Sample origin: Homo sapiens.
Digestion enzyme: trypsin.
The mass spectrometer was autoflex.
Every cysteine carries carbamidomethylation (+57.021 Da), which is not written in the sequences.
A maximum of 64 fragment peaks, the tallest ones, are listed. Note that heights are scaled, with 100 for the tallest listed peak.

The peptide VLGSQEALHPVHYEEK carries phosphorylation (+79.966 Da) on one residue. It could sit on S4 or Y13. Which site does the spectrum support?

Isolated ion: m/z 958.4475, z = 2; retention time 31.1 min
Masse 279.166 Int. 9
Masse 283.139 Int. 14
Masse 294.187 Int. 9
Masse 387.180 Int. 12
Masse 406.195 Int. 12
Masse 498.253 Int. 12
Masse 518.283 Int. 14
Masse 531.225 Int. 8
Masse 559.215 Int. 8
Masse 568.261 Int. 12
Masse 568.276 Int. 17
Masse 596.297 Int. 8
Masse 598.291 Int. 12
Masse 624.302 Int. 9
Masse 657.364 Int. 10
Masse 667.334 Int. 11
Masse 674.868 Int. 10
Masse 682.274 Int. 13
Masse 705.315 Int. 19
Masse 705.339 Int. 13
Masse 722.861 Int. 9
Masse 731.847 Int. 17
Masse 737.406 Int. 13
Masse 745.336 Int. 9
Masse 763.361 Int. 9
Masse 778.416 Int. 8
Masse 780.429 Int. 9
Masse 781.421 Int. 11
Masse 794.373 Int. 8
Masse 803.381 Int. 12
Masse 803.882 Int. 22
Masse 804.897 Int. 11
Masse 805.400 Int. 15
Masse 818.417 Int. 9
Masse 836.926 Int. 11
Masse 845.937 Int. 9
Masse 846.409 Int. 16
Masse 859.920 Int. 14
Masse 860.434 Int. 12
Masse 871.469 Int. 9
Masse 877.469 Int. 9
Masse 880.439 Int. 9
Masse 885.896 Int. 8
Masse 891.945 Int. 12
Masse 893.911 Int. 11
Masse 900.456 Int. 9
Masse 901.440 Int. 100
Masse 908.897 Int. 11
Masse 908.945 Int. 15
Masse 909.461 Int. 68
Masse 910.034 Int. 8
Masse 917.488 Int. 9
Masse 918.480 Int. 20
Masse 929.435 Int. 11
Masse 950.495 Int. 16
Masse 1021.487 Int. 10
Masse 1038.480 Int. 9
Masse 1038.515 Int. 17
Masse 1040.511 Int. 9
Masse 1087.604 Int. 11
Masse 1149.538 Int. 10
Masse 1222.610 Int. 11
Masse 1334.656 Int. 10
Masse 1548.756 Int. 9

With the modification at S4, the peptide reads VLGS[+79.9663]QEALHPVHYEEK. Ion(s) y5+ at 705.315, y7+ at 901.440 and y8+ at 1038.515: match for S4, no match for Y13.

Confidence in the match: high
Explained peaks: 387.18 [y3-H2O+] | 559.22 [internal HYEE] | 568.26 [y4+] | 596.30 [b6-H3PO4+] | 667.33 [b7-H3PO4+] | 705.32 [y5+] | 731.85 [y12-NH3++] | 780.43 [b8-H3PO4+] | 803.38 [y14-H3PO4++] | 803.88 [y14-H3PO4++ isotope] | 859.92 [y15-H3PO4++] | 901.44 [y7+] | 909.46 [precursor-H3PO4++] | 917.49 [b9-H3PO4+] | 1021.49 [y8-NH3+] | 1038.52 [y8+] | 1222.61 [y10+] | 1334.66 [y11-NH3+] | 1548.76 [y13-H3PO4+]